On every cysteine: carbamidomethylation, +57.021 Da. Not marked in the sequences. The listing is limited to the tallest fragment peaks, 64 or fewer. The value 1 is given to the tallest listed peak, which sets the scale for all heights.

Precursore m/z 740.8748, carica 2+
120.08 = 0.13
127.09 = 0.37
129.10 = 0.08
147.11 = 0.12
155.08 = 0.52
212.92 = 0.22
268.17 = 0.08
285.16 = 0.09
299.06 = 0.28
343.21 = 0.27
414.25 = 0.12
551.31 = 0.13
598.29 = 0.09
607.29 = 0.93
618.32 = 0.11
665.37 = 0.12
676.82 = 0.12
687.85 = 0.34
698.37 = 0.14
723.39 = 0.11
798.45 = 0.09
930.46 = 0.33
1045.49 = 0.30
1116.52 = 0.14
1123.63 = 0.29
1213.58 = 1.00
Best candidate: GPLPADTMFHAPAR, 99%
Modifications: none | Elemental formula: C66H101N19O18S | Calculated monoisotopic mass: 1479.7293 Da | Mass error: +3.9 ppm | Backbone bonds with an ion: 9 of 13 | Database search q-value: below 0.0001 | From protein: 4-hydroxythreonine-4-phosphate dehydrogenase (pdxA, Q57E57) | Protein's organism: Brucella abortus
Fragment assignments:
- y3, 343.21
- y4, 414.25
- y5, 551.31
- y6, 698.37
- y8, 930.46
- y9, 1045.49
- y10, 1116.52
- y11, 1213.58
- y11(2+), 607.29
- b2, 155.08
- b3, 268.17
- y11-18(2+), 598.29
- a2, 127.09
- imm(F), 120.08

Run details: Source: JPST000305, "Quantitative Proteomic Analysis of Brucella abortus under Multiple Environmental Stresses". Sample organism: Brucella abortus. Brucella abortus was exposed for 3 h to seven single stresses (serum, nutrient starvation, acid/heat/salt/osmotic, peroxide/nitric oxide, oxygen deficiency, iron limitation, polymyxin B) and a combined multi-stress, then compared with a control grown in tryptic soy broth. Label-free proteomics quantified the proteome changes, with two biological and two technical replicates per condition. Experimental condition: strain: 104-M; material: cells. Proteolytic enzyme: trypsin. MS instrument: Q Exactive.